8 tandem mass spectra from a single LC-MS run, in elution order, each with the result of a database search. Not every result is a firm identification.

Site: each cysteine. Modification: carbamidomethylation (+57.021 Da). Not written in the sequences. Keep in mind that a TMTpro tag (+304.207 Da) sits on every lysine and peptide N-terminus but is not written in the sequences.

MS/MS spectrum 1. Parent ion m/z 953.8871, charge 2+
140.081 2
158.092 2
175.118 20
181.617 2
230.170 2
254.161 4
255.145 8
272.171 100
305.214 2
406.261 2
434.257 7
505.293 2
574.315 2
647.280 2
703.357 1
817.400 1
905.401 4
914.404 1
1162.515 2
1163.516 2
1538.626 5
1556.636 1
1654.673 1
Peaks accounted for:
175.118: y1 +R
272.171: y2 +P
647.280: y5 +MED
434.257: b1 +E
505.293: b2 +A
158.092: y1-NH3
254.161: y2-H2O
255.145: y2-NH3
574.315: b3-H3PO4
703.357: b4-H3PO4
817.400: b5-H3PO4
1162.515: b8-H3PO4
406.261: a1
305.214: intact tag
Leading candidate: EAS[+79.9663]ENETDMEDPR - 0.95
Chemical formula: C66[13C]7H117N18[15N]2O35PS
Monoisotopic mass: 1905.7624 Da
Species: Homo sapiens
Measured neutral mass: 1905.760 Da

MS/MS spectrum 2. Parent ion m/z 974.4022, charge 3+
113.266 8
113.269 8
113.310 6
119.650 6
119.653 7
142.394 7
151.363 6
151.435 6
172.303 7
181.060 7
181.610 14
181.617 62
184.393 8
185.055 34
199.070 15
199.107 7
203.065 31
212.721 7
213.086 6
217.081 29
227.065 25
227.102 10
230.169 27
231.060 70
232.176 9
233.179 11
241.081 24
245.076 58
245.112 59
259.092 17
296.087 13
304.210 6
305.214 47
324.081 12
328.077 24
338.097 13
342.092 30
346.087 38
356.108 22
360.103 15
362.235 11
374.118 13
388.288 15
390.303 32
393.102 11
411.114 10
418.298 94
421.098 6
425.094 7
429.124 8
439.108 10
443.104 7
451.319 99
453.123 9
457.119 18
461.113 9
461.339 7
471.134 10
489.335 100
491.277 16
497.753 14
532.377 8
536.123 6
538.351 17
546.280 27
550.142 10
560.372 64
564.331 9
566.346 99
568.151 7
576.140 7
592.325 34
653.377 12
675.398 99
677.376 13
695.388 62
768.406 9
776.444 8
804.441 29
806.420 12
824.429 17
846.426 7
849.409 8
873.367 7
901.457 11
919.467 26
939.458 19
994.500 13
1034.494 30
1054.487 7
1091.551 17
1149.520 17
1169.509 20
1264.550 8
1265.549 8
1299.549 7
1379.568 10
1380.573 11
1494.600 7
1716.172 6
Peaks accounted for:
451.319: y1 +K
538.351: y2 +S
653.377: y3 +D
768.406: y4 +D
994.500: y6 +PE
497.753: y6++
1091.551: y7 +P
546.280: y7++
362.235: b1 +G
873.367: b5
846.426: b6-H3PO4
305.214: intact tag
Leading candidate: GSS[+79.9663]EQAES[+79.9663]DNM[+15.9949]DVPPEDDSK - 0.55; else GS[+79.9663]SEQAES[+79.9663]DNM[+15.9949]DVPPEDDSK - 0.35
Species: Homo sapiens
Measured neutral mass: 2920.185 Da

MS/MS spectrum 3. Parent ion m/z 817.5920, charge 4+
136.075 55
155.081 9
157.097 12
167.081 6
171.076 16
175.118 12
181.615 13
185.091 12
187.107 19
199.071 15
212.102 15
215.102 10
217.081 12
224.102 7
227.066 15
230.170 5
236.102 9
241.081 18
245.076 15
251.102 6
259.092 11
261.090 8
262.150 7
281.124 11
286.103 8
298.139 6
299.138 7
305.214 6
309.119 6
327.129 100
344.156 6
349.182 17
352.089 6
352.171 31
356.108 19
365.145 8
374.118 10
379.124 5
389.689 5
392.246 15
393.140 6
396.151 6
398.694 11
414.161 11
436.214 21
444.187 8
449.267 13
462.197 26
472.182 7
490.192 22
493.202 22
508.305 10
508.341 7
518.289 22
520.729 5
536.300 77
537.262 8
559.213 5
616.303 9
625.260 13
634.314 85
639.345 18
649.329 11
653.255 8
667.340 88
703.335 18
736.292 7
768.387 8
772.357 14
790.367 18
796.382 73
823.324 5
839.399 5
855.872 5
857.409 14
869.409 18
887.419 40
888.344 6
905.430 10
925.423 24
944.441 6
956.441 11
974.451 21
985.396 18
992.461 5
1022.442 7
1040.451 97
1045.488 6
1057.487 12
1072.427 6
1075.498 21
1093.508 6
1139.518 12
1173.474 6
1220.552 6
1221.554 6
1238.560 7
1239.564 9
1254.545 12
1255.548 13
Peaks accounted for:
175.118: y1 +R
262.150: y2 +S
349.182: y3 +S
436.214: y4 +S
537.262: y5 +T
634.314: y6 +P
888.344: y8 +SS[+79.9663]
985.396: y9 +P
493.202: y9++
1072.427: y10 +S
1173.474: y11 +T
392.246: b1 +S
449.267: b2 +G
536.300: b3 +S
667.340: b4 +M
796.382: b5 +E
925.423: b6 +E
1040.451: b7 +D
1139.518: b8 +V
1254.545: b9 +D
616.303: y6-H2O
703.335: y7-H3PO4
352.171: y7-H3PO4++
790.367: y8-H3PO4
887.419: y9-H3PO4
974.451: y10-H3PO4
1075.498: y11-H3PO4
1238.560: y12-H3PO4
518.289: b3-H2O
649.329: b4-H2O
1022.442: b7-H2O
508.305: a3
639.345: a4
768.387: a5
155.081: PG internal
157.097: SP-CO internal
167.081: SP-H2O internal
185.091: SP internal
187.107: DV-CO internal
199.071: DT-H2O internal
212.102: PGG internal
215.102: DV internal
217.081: DT internal
227.066: ED-H2O internal
241.081: EE-H2O internal
245.076: ED internal
259.092: EE internal
261.090: ME internal
327.129: PGGD internal
352.089: PSS[+79.9663] internal
356.108: EED-H2O internal
374.118: EED internal
393.140: GGDY internal
490.192: PGGDY internal
653.255: PGGDYY internal
136.075: imm(Y)
305.214: intact tag
1239.564: y12-H3PO4 isotope
1255.548: b9 isotope
Leading candidate: SGSMEEDVDTSPGGDYYTSPSS[+79.9663]PTSSSR - 0.99
Chemical formula: C124[13C]7H201N32[15N]2O59PS
Monoisotopic mass: 3266.3407 Da
Species: Homo sapiens
Measured neutral mass: 3266.339 Da

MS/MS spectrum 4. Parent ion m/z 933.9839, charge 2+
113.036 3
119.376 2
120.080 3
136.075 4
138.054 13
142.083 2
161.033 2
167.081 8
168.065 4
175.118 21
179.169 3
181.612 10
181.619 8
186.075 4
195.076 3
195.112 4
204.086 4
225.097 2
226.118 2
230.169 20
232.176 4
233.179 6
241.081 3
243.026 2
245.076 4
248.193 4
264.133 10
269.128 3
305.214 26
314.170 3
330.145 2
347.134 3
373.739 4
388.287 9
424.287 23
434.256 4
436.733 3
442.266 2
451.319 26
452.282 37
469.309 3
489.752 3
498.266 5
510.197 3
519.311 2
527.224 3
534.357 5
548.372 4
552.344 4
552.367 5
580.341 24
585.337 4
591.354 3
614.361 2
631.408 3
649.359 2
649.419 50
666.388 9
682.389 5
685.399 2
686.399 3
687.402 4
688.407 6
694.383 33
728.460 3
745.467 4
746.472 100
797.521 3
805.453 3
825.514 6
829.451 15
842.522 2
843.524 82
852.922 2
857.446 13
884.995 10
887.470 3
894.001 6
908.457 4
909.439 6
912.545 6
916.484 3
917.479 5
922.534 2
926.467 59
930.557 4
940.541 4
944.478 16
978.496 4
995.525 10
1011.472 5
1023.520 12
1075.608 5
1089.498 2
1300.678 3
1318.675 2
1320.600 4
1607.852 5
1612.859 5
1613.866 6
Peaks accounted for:
451.319: y1 +K
552.367: y2 +T
649.419: y3 +P
746.472: y4 +P
843.524: y5 +P
452.282: b1 +F
580.341: b2 +Q
694.383: b3 +N
857.446: b4 +Y
534.357: y2-H2O
631.408: y3-H2O
728.460: y4-H2O
825.514: y5-H2O
912.545: y6-H3PO4
1075.608: y7-H3PO4
926.467: b5-H3PO4
1023.520: b6-H3PO4
1318.675: b9-H3PO4
424.287: a1
552.344: a2
666.388: a3
829.451: a4
884.995: precursor-H3PO4++
195.112: PP internal
120.080: imm(F)
136.075: imm(Y)
305.214: intact tag
Leading candidate: FQNYS[+79.9663]PPPTK - 0.99
Chemical formula: C71[13C]14H130N15[15N]4O25P
Monoisotopic mass: 1865.9574 Da
Species: Homo sapiens
Measured neutral mass: 1865.953 Da

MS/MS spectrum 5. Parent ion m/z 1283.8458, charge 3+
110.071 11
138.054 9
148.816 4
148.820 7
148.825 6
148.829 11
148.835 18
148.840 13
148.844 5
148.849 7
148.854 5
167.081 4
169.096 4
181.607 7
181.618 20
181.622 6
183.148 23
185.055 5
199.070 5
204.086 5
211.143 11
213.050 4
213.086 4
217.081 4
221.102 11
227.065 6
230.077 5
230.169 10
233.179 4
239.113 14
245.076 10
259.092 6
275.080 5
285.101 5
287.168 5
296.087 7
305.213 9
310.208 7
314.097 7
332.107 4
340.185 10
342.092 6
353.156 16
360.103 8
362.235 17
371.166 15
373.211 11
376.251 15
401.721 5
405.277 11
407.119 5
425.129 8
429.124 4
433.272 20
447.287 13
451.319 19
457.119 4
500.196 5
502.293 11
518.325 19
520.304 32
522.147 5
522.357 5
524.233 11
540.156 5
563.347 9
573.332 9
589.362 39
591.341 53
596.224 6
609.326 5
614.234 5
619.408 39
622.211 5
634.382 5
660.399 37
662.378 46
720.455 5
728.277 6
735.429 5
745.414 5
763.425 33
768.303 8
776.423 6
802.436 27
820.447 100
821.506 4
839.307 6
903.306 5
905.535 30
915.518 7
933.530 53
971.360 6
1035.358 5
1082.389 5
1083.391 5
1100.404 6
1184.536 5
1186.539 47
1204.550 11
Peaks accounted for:
371.166: y3 +HTN
1035.358: y8
362.235: b1 +G
433.272: b2 +A
520.304: b3 +S
591.341: b4 +A
662.378: b5 +A
763.425: b6 +T
820.447: b7 +G
933.530: b8 +I
217.081: y2-NH3
353.156: y3-H2O
500.196: y4-H2O
614.234: y5-CH4SO
728.277: y6-CH4SO
903.306: y7-H2O
971.360: y8-CH4SO
1100.404: y9-CH4SO
502.293: b3-H2O
573.332: b4-H2O
745.414: b6-H2O
802.436: b7-H2O
915.518: b8-H2O
405.277: a2
563.347: a4
634.382: a5
735.429: a6
905.535: a8
314.097: EDS-H2O internal
332.107: EDS internal
340.185: PLE internal
342.092: DED-H2O internal
360.103: DED internal
622.211: PLES[+79.9663]D internal
110.071: imm(H)
305.213: intact tag
Leading candidate: GASAATGIPLES[+79.9663]DEDSNDNDNDIENENCM[+15.9949]HTN - 0.55; else GASAATGIPLESDEDS[+79.9663]NDNDNDIENENCM[+15.9949]HTN - 0.35
Species: Homo sapiens
Measured neutral mass: 3848.516 Da

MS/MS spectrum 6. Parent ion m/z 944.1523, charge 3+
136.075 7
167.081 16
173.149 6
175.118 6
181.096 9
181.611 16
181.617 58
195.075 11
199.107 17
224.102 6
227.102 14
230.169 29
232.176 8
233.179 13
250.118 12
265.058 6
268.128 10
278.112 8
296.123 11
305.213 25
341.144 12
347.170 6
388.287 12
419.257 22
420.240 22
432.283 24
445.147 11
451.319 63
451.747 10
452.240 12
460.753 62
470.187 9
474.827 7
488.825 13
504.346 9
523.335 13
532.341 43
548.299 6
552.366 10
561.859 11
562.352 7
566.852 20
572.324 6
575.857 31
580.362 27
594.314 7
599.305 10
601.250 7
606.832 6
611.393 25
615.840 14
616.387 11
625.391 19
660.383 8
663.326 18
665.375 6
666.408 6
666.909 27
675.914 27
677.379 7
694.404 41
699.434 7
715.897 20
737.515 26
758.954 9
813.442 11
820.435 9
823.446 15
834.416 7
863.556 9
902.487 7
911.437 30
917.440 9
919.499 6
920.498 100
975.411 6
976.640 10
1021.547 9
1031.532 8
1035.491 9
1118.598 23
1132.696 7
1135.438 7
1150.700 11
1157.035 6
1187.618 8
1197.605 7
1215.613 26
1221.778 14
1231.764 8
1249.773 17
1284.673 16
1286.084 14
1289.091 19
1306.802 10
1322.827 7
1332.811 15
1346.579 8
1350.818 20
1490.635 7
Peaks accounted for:
451.319: y1 +K
580.362: y2 +E
694.404: y3 +N
823.446: y4 +E
920.498: y5 +P
460.753: y5++
1021.547: y6 +T
1118.598: y7 +P
737.515: b1 +K
562.352: y2-H2O
677.379: y3-NH3
902.487: y5-H2O
451.747: y5-H2O++
452.240: y5-NH3++
1187.618: y8-H3PO4
594.314: y8-H3PO4++
1284.673: y9-H3PO4
863.556: b3-H3PO4
432.283: b3-H3PO4++
976.640: b4-H3PO4
488.825: b4-H3PO4++
532.341: b5-H3PO4++
572.324: b5-H2O++
1150.700: b6-H3PO4
575.857: b6-H3PO4++
615.840: b6-H2O++
1249.773: b7-H3PO4
625.391: b7-H3PO4++
665.375: b7-H2O++
1350.818: b8-H3PO4
675.914: b8-H3PO4++
715.897: b8-H2O++
181.096: TP-H2O internal
199.107: TP internal
227.102: PE internal
265.058: PS[+79.9663] internal
341.144: PEN internal
470.187: PENE internal
305.213: intact tag
Leading candidate: KGS[+79.9663]LSSVTPS[+79.9663]PTPENEK - 0.98
Chemical formula: C98[13C]21H201N23[15N]6O44P2
Monoisotopic mass: 2829.4384 Da
Species: Homo sapiens
Measured neutral mass: 2829.435 Da

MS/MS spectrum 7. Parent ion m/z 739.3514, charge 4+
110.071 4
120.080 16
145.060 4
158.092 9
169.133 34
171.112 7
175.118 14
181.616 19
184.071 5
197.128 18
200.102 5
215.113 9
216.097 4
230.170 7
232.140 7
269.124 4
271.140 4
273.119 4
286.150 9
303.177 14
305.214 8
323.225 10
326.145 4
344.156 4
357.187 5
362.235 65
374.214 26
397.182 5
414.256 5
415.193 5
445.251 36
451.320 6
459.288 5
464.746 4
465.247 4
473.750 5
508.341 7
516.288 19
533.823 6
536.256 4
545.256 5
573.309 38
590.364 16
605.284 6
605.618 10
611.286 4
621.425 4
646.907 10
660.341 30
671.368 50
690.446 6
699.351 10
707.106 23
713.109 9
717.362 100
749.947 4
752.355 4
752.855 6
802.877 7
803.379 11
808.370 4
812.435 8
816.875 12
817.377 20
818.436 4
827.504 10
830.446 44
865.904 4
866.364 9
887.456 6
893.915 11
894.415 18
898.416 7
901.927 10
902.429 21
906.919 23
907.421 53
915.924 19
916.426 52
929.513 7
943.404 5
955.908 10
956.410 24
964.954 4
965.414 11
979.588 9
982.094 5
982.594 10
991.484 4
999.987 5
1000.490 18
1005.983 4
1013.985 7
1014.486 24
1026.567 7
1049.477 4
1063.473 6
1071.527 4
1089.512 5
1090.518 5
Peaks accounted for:
175.118: y1 +R
232.140: y2 +G
303.177: y3 +A
374.214: y4 +A
445.251: y5 +A
516.288: y6 +A
573.309: y7 +G
660.341: y8 +S
717.362: y9 +G
830.446: y10 +L
929.513: y11 +V
1026.567: y12 +P
362.235: b1 +G
459.288: b2 +P
671.368: b4 +PD
818.436: b5 +F
158.092: y1-NH3
215.113: y2-NH3
286.150: y3-NH3
357.187: y4-NH3
699.351: y9-H2O
812.435: y10-H2O
887.456: b6-H3PO4
1089.512: b8-H3PO4
752.355: b11-H3PO4++
816.875: b12-H3PO4++
915.924: b14-H3PO4++
955.908: b14-H2O++
1013.985: b16-H3PO4++
145.060: GS internal
169.133: PV-CO internal
171.112: LG internal
197.128: PV internal
200.102: GAA internal
216.097: SGA internal
271.140: GAAA internal
273.119: GSGA internal
397.182: EER-H2O internal
415.193: EER internal
120.080: imm(F)
305.214: intact tag
752.855: b11-H3PO4++ isotope
817.377: b12-H3PO4++ isotope
1090.518: b8-H3PO4 isotope
Leading candidate: GPPDFS[+79.9663]SDEEREPTPVLGSGAAAAGR - 0.65; else GPPDFSS[+79.9663]DEEREPTPVLGSGAAAAGR - 0.30
Species: Homo sapiens
Measured neutral mass: 2953.376 Da

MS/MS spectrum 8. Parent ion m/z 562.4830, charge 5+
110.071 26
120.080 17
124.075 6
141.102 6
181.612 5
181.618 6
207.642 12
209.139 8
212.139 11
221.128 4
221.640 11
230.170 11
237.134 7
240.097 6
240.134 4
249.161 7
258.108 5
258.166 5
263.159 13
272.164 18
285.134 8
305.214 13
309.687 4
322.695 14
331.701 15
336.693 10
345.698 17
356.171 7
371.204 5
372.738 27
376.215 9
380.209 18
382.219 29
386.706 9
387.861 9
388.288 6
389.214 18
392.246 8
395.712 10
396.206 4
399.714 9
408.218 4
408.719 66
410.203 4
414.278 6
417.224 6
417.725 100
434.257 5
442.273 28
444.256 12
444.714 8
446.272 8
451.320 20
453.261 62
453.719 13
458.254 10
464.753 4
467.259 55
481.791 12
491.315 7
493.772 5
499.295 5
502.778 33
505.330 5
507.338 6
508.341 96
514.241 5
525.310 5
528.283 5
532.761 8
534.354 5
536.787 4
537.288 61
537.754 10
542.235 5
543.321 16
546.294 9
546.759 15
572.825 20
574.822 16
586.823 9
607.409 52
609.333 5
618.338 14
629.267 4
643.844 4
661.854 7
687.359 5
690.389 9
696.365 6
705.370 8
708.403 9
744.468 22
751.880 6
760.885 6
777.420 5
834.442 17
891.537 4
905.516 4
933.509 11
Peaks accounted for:
451.320: y1 +K
508.341: y2 +G
607.409: y3 +V
744.468: y4 +H
372.738: y4++
891.537: y5 +F
446.272: y5++
481.791: y6++ +A
574.822: y8++ +GE
618.338: y9++ +S
661.854: y10++ +S
705.370: y11++ +S
442.273: b1 +H
221.640: b1++
543.321: b2 +T
272.164: b2++
690.389: b3 +F
345.698: b3++
777.420: b4 +S
389.214: b4++
834.442: b5 +G
417.725: b5++
933.509: b6 +V
467.259: b6++
502.778: b7++ +A
491.315: y2-NH3
609.333: y9-H2O++
696.365: y11-H2O++
760.885: y12-H2O++
525.310: b2-H2O
263.159: b2-H2O++
336.693: b3-H2O++
380.209: b4-H2O++
408.719: b5-H2O++
458.254: b6-H2O++
493.772: b7-H2O++
537.288: b8-H3PO4++
586.823: b9-H3PO4++
414.278: a1
905.516: a6
209.139: HV-CO internal
237.134: HV internal
240.097: GEA-H2O internal
258.108: GEA internal
285.134: FH internal
356.171: AFH internal
110.071: imm(H)
120.080: imm(F)
305.214: intact tag
Leading candidate: HTFSGVAS[+79.9663]VESSSGEAFHVGK - 0.85; else HTFSGVASVES[+79.9663]SSGEAFHVGK - 0.10
Chemical formula: C108[13C]14H189N28[15N]4O41P
Monoisotopic mass: 2807.3777 Da
Species: Bos taurus
Measured neutral mass: 2807.379 Da

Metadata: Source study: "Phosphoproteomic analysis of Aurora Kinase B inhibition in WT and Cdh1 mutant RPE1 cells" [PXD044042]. Source organism: Homo sapiens. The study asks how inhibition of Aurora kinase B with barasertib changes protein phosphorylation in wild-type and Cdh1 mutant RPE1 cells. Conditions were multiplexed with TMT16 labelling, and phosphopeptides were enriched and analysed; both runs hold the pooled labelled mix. The sample: strain: RPE1; material: cells; tmt mix: wild type and Cdh1 mutant, barasertib and untreated. Proteolysis was carried out with trypsin. Instrument and fragmentation method: Orbitrap Eclipse, HCD.